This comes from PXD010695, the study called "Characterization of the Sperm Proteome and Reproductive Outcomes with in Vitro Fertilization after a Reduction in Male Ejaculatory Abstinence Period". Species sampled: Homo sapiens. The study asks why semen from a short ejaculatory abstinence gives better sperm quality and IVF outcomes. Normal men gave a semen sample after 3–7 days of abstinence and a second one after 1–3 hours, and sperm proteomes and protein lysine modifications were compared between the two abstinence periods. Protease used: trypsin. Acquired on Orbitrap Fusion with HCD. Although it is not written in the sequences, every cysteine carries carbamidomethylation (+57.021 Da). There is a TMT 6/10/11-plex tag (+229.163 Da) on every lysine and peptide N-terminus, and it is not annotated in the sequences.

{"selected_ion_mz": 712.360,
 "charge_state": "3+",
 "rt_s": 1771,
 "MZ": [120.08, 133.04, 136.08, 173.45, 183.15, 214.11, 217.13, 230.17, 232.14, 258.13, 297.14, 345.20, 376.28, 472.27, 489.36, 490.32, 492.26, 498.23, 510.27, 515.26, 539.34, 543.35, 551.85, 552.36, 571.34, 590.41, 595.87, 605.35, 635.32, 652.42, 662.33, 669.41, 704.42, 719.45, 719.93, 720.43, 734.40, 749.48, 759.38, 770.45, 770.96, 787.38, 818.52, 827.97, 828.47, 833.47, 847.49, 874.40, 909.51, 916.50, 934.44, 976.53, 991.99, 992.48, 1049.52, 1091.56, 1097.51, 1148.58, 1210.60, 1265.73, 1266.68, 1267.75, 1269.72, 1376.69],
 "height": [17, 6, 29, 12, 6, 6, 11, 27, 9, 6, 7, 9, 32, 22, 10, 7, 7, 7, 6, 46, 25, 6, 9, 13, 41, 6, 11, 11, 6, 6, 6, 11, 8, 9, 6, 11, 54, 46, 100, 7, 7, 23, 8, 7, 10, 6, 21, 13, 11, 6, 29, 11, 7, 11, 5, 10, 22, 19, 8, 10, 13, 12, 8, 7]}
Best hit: NQVYLEDGLDPFPGEGR, 99%
Explained intensity: 47%
Bond coverage: 12 of 16
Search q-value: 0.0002
From protein: UBX domain-containing protein 11 (UBXN11, Q5T124)
Measured neutral mass: 2134.058 Da
Marked peaks:
120.08	F immonium
136.08	Y immonium
230.17	intact tag
232.14	y2
258.13	y5++
472.27	b2
498.23	y5-NH3
515.26	y5
543.35	a3
571.34	b3
662.33	y6
734.40	b4
759.38	y7
847.49	b5
874.40	y8
976.53	b6
1091.56	b7
1148.58	b8
1376.69	b10
Another precursor seems to contribute: DFLVETIK (2+), giving y1 376.28, y2 489.36, b2 492.26, y3 590.41, b3 605.35, b4 704.42, y4 719.45, y5 818.52, b5 833.47